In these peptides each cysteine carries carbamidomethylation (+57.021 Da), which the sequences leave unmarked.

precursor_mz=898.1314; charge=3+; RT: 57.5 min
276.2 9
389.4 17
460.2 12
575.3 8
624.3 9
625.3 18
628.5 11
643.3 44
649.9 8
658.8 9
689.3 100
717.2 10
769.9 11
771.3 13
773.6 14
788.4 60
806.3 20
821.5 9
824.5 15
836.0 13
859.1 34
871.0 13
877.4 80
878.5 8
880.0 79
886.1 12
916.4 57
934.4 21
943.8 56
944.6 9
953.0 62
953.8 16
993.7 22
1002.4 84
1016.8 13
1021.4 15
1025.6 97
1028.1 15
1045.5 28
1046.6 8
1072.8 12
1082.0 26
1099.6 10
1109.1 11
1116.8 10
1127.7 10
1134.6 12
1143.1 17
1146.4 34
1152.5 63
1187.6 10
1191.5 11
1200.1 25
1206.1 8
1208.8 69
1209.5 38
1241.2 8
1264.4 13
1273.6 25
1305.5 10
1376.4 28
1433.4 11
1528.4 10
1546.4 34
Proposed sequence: SLTDLIYAGSNAVAGLTEGAVNDAIEK (0.99)
Modifications: none
Chemical formula: C116H190N30O43
Calculated monoisotopic mass: 2691.3603 Da
Error: +4.5 ppm
Backbone bonds with an ion: 20 of 26
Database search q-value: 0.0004
Precursor neutral mass: 2691.372 Da
Peak identities: 276.2 [y2], 389.4 [y3], 460.2 [y4], 575.3 [y5], 625.3 [b6-H2O], 643.3 [b6], 649.9 [y13-H2O++], 658.8 [y13++], 689.3 [y6], 717.2 [b15++], 771.3 [y7-NH3], 788.4 [y7], 806.3 [b7], 824.5 [b17++], 859.1 [y8], 871.0 [y18-H2O++], 877.4 [b8], 878.5 [b8 isotope], 880.0 [y18++], 916.4 [y9], 934.4 [b9], 943.8 [y20++], 953.0 [b20++], 1002.4 [b21++], 1021.4 [b10], 1025.6 [y21++], 1045.5 [y10], 1046.6 [y10 isotope], 1082.0 [y22++], 1146.4 [y11], 1152.5 [b24++], 1200.1 [b25-H2O++], 1208.8 [b25++], 1273.6 [b26++], 1305.5 [b13], 1376.4 [b14]

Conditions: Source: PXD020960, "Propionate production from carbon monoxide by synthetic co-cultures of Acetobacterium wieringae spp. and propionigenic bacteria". Species listed for the study: Acetobacterium wieringae and Anaerotignum neopropionicum DSM 3847. The sample: strain: Acetobacterium wieringae strain JM + Anaerotignum neopropionicum DSM 3847; material: cell pellet; treatment: carbon monoxide with 20 mM acetate; medium: basal medium with 1 mM formate, 0.1 g/L yeast extract, 20 mM acetate, CO/N2/CO2 (50:30:20) headspace; time: day 4; extract: SDS lysate, in-gel trypsin digest; fraction: gel slice 2. The sample was digested using trypsin. These are CID spectra acquired on LTQ Orbitrap. Fragments were measured at unit resolution, so match them within 0.5 m/z.